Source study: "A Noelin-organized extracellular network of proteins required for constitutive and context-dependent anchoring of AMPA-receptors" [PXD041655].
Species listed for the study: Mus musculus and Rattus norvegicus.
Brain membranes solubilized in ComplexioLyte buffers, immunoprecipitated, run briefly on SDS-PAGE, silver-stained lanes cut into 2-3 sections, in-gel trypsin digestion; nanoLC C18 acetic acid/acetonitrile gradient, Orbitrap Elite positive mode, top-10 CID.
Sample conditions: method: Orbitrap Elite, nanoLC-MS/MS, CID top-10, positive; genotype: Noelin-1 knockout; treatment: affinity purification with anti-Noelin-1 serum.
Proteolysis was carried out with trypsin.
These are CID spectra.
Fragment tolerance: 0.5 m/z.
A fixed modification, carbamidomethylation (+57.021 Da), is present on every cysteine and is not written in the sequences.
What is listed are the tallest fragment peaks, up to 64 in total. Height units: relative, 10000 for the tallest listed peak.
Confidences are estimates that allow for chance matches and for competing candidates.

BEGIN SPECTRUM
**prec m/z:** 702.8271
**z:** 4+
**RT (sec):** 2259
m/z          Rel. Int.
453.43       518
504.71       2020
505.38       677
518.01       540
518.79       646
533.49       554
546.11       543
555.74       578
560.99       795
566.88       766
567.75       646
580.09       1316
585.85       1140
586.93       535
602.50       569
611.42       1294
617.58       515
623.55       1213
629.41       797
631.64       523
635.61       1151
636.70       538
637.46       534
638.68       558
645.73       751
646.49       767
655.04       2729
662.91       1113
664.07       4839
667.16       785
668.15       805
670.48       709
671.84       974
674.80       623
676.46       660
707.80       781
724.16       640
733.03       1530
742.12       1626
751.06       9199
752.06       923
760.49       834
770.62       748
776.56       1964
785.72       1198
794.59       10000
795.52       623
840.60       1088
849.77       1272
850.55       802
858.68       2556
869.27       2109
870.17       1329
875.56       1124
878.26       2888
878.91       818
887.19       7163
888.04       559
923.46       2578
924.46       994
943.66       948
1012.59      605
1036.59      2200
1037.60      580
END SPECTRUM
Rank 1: SSPHSTYYIGQSSSGGSIHSNLEQER
Chance of being right: 99%
Formula: C117H178N36O45
Monoisotopic mass: 2807.2747 Da
Mass error: +1.6 ppm
Intensity explained: 56%
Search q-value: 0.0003
Neutral mass: 2807.279 Da
Residues the ladder does not order: S1-Y7, G16-I18, S20-R26
What each peak is:
611.42,b(11)²⁺
635.61,y(11)²⁺
655.04,b(12)²⁺
664.07,y(12)²⁺
733.03,b(14)-H2O²⁺
742.12,b(14)²⁺ or y(14)-H2O²⁺
751.06,y(14)²⁺
760.49,b(7)
794.59,y(15)²⁺
858.68,y(16)²⁺
875.56,y(7)
887.19,y(17)²⁺
923.46,b(8)
924.46,b(8)+i
943.66,y(18)²⁺
1012.59,y(8)
1036.59,b(9)
1037.60,b(9)+i